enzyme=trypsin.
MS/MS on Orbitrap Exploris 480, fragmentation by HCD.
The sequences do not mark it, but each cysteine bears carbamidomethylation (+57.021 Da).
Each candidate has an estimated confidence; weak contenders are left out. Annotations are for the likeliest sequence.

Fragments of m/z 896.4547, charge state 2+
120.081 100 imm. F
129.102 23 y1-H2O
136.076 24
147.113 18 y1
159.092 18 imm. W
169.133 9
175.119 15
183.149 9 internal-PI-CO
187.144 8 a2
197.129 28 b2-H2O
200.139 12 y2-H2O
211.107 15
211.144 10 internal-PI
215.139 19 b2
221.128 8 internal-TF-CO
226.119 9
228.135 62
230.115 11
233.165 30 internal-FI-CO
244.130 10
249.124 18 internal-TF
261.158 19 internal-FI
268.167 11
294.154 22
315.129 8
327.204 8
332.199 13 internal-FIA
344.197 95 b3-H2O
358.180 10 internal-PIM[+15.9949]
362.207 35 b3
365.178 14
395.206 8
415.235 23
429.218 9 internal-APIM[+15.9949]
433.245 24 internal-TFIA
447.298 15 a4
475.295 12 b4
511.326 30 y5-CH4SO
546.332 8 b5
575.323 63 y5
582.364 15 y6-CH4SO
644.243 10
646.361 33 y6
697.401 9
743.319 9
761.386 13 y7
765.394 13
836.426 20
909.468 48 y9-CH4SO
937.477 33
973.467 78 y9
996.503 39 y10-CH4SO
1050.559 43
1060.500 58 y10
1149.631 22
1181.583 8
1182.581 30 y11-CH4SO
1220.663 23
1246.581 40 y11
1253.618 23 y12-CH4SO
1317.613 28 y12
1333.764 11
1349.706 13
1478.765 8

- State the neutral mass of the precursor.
  Evaluating 2 × (m/z − 1.00728) gives 1790.895 Da.

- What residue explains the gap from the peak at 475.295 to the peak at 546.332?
  Measured gap 71.037 versus residue mass 71.037: a match to alanine (A).

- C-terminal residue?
  K, that is, lysine.

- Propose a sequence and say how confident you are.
  LTFIAWSPDDAPIM[+15.9949]AK
Confidence: very high, 99%
Could also be: none

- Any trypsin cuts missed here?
  No site was missed.